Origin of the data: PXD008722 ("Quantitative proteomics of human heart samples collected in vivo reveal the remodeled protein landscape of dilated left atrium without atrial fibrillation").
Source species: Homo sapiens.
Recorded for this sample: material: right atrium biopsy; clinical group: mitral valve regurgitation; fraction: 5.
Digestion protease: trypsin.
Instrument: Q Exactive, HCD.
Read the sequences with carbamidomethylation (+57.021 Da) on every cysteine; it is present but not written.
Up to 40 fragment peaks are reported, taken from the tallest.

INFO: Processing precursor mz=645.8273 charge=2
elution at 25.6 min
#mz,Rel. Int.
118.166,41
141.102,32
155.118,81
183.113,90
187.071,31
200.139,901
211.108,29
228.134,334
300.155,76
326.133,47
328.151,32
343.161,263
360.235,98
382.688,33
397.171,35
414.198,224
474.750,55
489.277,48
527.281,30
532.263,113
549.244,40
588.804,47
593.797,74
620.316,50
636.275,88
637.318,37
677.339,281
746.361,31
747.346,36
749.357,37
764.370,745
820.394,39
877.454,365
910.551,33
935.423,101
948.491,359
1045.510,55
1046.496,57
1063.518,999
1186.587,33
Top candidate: NIDALSGMEGRK (99%)
Mods: none; Monoisotopic mass: 1289.6398 Da; Error: +0.2 ppm; Intensity explained: 88%; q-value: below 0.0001; Measured neutral mass: 1289.640 Da
Marked peaks:
* 187.071 = int DA
* 200.139 = a2
* 211.108 = b2-17
* 228.134 = b2
* 300.155 = int IDA
* 326.133 = b3-17
* 343.161 = b3
* 360.235 = y3
* 382.688 = y7^2+
* 397.171 = b4-17
* 414.198 = b4
* 474.750 = y9^2+
* 489.277 = y4
* 527.281 = b5
* 532.263 = y10^2+
* 588.804 = y11^2+
* 620.316 = y5
* 637.318 = p-17^2+
* 677.339 = y6
* 746.361 = y7-18
* 747.346 = y7-17
* 764.370 = y7
* 877.454 = y8
* 948.491 = y9
* 1045.510 = y10-18
* 1046.496 = y10-17
* 1063.518 = y10